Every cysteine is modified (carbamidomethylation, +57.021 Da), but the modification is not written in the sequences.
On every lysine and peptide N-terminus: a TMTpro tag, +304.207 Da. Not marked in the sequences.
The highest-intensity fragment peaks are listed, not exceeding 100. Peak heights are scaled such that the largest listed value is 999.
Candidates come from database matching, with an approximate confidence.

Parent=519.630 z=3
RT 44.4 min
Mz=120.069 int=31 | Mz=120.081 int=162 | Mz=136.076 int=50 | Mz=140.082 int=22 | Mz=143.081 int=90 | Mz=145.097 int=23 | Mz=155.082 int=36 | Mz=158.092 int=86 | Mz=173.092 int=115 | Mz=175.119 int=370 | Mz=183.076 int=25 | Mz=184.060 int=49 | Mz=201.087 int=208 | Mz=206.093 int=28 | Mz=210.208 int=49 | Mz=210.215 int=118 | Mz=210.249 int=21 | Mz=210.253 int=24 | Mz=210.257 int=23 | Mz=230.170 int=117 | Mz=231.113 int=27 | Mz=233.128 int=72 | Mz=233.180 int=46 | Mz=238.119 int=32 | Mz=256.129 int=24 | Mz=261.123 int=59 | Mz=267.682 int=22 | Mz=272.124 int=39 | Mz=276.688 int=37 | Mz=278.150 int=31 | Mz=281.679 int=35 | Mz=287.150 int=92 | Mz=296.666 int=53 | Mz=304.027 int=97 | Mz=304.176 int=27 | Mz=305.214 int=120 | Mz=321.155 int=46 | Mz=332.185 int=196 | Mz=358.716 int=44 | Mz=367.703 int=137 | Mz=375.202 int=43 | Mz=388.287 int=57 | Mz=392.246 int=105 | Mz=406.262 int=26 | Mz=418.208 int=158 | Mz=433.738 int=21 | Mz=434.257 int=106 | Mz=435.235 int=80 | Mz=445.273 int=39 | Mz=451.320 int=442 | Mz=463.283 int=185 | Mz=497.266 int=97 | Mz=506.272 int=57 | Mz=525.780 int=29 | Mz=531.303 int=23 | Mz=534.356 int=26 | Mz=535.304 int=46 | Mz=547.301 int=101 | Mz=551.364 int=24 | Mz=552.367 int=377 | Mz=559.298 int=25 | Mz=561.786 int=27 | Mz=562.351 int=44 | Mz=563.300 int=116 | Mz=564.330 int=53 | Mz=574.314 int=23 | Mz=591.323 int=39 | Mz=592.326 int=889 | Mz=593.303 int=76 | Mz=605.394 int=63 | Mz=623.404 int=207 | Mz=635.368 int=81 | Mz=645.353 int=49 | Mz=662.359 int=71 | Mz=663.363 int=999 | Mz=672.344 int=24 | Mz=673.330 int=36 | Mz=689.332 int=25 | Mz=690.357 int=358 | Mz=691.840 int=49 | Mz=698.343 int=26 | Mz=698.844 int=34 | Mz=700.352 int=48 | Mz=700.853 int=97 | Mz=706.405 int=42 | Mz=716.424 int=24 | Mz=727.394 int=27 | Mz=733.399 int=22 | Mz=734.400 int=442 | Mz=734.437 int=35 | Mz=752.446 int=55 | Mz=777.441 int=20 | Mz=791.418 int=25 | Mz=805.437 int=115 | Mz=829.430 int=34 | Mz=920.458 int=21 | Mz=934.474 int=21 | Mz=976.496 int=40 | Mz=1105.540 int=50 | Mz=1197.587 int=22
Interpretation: SAEAAAEATK
Reliability: 0.99
Alternatives: none close
PTMs: only the fixed ones
Formula: C54[13C]14H115N13[15N]4O23
Monoisotopic mass: 1555.8703 Da
Bond coverage: 9 of 9
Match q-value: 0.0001
Protein match: Triokinase/FMN cyclase (Tkfc, Q4KLZ6)
Taxon: Rattus norvegicus
Precursor neutral mass: 1555.868 Da
Explained peaks: internal AA at 143.081; internal AT-CO at 145.097; internal AT-H2O at 155.082; internal AT at 173.092; internal AE-H2O at 183.076; internal AE at 201.087; y2-H2O 2+ at 267.682; internal AEA at 272.124; y2 2+ at 276.688; tag ion at 305.214; b1 at 392.246; b2-H2O at 445.273; y1 at 451.320; b2 at 463.283; y2-H2O at 534.356; y2 at 552.367; a3 at 564.330; b3-H2O at 574.314; b3 at 592.326; y3-H2O at 605.394; y3 at 623.404; a4 at 635.368; b4-H2O at 645.353; b4 at 663.363; a5 at 706.405; b5 at 734.400; y4-H2O at 734.437; y4 at 752.446; a6 at 777.441; b6 at 805.437; b7 at 934.474
Another precursor seems to contribute: EEFRPSAPYR [z=3] - y1 at 175.119; y3 at 435.235; y4 at 506.272; b2 at 563.300; y5 at 593.303; y6 at 690.357

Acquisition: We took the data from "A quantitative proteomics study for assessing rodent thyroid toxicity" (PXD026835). Sample from Rattus norvegicus. The sample: strain: Wistar (RjHan:WI), male; material: liver; fraction: 2. Protease used: trypsin. Setup: Q Exactive HF, HCD.